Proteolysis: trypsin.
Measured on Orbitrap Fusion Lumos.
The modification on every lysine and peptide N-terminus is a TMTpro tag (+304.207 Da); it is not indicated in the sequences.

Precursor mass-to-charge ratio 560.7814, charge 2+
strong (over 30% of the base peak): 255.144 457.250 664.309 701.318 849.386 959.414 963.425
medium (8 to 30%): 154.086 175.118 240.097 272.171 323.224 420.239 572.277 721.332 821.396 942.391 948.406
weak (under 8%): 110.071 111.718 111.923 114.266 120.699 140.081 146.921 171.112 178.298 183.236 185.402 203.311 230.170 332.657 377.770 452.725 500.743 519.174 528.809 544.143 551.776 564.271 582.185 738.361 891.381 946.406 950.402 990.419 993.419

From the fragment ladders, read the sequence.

The precursor, m/z 560.7814 with charge state 2+, has neutral mass 1119.548 Da.

Reading from the C-terminal end, the y series starts at water plus a proton (19.018):
y1 175.118: +156.100 = R
y2 272.171: +97.053 = P
y4 457.250: +185.079 = a mass that would fit A + N, or G + Q
y5 572.277: +115.027 = D
y6 701.318: +129.041 = E
Spacing between the final y ion and MH+: 419.24 = D with the terminal +304.21

The b ladder begins at 1.007 (a proton) and is read from the N-terminus:
b1 420.239: +419.232 = D with the terminal +304.21
b3 664.309: +244.070 = a mass that would fit D + E, or M(+15.99) + P
b4 721.332: +57.023 = G
b5 849.386: +128.054 = Q
Between the last b ion and the whole peptide (MH+ - H2O): 253.16 = a mass that would fit P + R

The peptide in the match is DEDGQPR, at 1119.548 Da by calculation.

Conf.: near certain
Ion assignments:
175.118: y1
272.171: y2
457.250: y4
572.277: y5
701.318: y6
420.239: b1
664.309: b3
721.332: b4
849.386: b5
255.144: y2-NH3
821.396: a5
551.776: parent-H2O^2